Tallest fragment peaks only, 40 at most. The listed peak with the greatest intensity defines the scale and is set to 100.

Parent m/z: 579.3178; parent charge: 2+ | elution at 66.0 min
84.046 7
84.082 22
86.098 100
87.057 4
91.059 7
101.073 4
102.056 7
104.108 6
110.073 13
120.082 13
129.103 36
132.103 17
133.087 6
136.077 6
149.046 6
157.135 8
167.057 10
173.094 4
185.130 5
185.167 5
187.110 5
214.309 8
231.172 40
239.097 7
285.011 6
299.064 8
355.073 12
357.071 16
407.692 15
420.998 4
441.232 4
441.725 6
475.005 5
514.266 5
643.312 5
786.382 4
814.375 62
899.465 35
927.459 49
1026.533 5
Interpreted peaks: 132.103 y1 +L, 231.172 y2 +V, 514.266 b4, 643.312 b5 +E, 814.375 b7 +NG, 407.692 b7^2, 927.459 b8 +I, 1026.533 b9 +V, 786.382 a7, 899.465 a8, 84.046 immonium E-H2O, 86.098 immonium L/I, 87.057 immonium N, 102.056 immonium E
Sequence: REVEENGIVL
How sure: 99%
PTMs: none
Chemical formula: C49H84N14O18
Monoisotopic mass: 1156.6088 Da
Precursor mass error: +10.6 ppm
Matched intensity: 61%
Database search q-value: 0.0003
From protein: Ceramide transfer protein (CERT1, Q9Y5P4)
Location: 432-441
Neutral mass: 1156.621 Da

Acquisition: Origin (species): Homo sapiens. Experimental condition: strain: HAP1; material: cultured cells; extract: HLA class I immunopeptides (W6/32 immunoprecipitation). Enzyme: none (no digestion step). MS2 spectra: HCD, acquired on Q Exactive HF.